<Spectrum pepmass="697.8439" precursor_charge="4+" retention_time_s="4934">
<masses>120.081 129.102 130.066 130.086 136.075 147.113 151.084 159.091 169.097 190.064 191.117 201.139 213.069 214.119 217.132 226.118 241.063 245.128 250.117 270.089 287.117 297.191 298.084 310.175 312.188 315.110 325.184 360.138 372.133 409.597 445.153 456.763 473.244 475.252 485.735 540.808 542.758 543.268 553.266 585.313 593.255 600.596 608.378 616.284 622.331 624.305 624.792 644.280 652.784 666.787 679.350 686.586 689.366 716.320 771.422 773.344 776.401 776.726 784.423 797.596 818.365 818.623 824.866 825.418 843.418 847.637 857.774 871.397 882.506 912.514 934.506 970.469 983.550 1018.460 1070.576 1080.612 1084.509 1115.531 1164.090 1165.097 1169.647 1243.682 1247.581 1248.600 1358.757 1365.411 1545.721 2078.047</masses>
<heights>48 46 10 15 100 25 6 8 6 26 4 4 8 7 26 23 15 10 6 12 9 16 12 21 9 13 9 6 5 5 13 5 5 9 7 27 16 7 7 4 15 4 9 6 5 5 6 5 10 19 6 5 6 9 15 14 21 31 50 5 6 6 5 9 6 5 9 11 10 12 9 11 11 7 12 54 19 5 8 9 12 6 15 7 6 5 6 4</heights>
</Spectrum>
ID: (cam)-C(cam)PFPSRPDNGFVNYPAKPTLYYK
Reliability: 65%
Could also be: other (confidence 35%)
Observed mass: 2787.346 Da
Annotation:
120.081 → imm F
129.102 → y1-H2O
130.086 → y1-NH3
136.075 → imm Y
147.113 → y1
169.097 → PA internal
190.064 → a1
214.119 → VN internal
217.132 → PF-CO internal
245.128 → PF internal
287.117 → a2
297.191 → PAK internal
310.175 → y2
312.188 → PTL internal
315.110 → b2
456.763 → y7++
473.244 → y3
475.252 → PTLY internal
540.808 → y9++
585.313 → PFPSR internal
593.255 → b10++
608.378 → PAKPTL internal
622.331 → y10++
666.787 → b11++
679.350 → y11++
716.320 → b12++
773.344 → b13++
776.401 → y20+++
784.423 → y6
825.418 → y21+++
857.774 → y22+++
912.514 → y7
983.550 → y8
1080.612 → y9
1164.090 → y20++
1243.682 → y10

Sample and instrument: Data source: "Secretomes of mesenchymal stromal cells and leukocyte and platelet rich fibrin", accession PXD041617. Organism: Homo sapiens. The proteins were cleaved with trypsin. Fragmentation by HCD; spectra measured on LTQ Orbitrap Elite.